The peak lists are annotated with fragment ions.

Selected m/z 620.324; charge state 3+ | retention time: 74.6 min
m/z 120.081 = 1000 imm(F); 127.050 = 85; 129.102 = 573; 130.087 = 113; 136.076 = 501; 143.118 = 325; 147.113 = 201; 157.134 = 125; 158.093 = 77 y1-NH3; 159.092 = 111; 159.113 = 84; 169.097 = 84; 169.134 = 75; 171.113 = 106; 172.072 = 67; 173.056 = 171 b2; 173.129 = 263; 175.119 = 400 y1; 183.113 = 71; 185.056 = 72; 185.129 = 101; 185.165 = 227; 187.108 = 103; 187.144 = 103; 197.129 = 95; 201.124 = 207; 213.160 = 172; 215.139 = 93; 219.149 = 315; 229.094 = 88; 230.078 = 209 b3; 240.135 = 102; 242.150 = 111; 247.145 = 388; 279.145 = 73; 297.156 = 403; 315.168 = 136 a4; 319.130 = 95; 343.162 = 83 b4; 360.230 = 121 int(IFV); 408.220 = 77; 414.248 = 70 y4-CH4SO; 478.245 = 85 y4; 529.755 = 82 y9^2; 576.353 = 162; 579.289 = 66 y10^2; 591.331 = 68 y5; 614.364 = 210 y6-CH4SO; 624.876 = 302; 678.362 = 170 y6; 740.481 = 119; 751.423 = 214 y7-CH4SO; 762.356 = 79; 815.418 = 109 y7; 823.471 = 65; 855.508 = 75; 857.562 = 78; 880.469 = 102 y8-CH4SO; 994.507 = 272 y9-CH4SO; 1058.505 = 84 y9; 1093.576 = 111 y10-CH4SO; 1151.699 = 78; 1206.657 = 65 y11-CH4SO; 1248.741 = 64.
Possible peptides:
#1 GDGIFVLVNEHSIGM(ox)VR (0.99)
Chemical formula: C81H131N23O25S
Share of listed intensity explained: 37%
Bonds covered: 10 of 16
Source protein: Aminopeptidase (TDE_2337, Q73K83)
Location: 24-40
Protein's organism: Treponema denticola
Neutral mass: 1857.950 Da
Order not fixed by the main ion series: G1-D2, F5-L7, N9-E10, G14-V16

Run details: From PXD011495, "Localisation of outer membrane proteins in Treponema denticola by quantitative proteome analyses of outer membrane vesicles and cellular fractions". Taxon: Treponema denticola ATCC 35405. Sample details: strain: ATCC 35405. Enzyme: trypsin. The spectra come from Q Exactive, and fragmentation was by HCD.